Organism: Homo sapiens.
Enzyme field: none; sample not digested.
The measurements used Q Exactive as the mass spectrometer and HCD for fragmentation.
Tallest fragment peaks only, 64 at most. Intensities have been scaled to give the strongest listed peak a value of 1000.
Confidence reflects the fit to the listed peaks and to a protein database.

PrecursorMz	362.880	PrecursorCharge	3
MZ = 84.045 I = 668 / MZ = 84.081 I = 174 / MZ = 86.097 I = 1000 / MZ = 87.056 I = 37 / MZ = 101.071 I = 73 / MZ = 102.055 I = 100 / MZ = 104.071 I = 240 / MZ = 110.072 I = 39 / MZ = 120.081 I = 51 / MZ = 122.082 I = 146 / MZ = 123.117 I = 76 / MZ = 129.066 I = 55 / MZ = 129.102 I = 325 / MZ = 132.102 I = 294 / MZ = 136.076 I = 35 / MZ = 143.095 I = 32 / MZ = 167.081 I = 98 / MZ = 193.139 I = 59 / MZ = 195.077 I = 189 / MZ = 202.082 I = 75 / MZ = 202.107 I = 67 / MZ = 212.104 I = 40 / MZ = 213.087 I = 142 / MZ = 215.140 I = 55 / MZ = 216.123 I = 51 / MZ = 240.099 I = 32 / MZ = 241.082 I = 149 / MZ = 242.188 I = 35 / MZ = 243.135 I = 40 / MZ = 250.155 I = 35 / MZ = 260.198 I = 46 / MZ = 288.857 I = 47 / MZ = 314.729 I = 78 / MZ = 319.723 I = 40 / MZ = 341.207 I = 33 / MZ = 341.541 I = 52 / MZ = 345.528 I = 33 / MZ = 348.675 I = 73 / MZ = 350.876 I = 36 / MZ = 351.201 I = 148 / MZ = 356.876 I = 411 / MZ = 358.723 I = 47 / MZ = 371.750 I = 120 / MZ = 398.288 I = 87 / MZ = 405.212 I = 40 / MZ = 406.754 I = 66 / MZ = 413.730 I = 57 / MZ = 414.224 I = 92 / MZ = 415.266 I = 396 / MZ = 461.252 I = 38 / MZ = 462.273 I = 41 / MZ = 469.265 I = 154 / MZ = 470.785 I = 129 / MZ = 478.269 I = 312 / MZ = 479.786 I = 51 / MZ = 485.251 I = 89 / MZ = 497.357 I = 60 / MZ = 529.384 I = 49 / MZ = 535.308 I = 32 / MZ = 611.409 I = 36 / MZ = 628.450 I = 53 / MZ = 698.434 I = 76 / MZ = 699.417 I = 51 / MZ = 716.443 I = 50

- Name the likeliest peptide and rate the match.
  QESNVRLKL
Probability: 0.99

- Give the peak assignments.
  86.10	L/I immonium
84.05	E-H2O immonium
356.88	parent-H2O+++
415.27	y7++
478.27	b8++
132.10	y1
84.08	K-NH3 immonium
469.27	b8-H2O++
241.08	b2-NH3
470.79	y8-H2O++
371.75	y6++
102.06	E immonium
414.22	b7++
398.29	int RLK
314.73	y5++
202.08	int SN
101.07	a1
348.68	b6-H2O++
406.75	y7-NH3++
497.36	int VRLK
628.45	y5
479.79	y8++
529.38	y4
260.20	y2
87.06	N immonium
242.19	y2-H2O
240.10	b2-H2O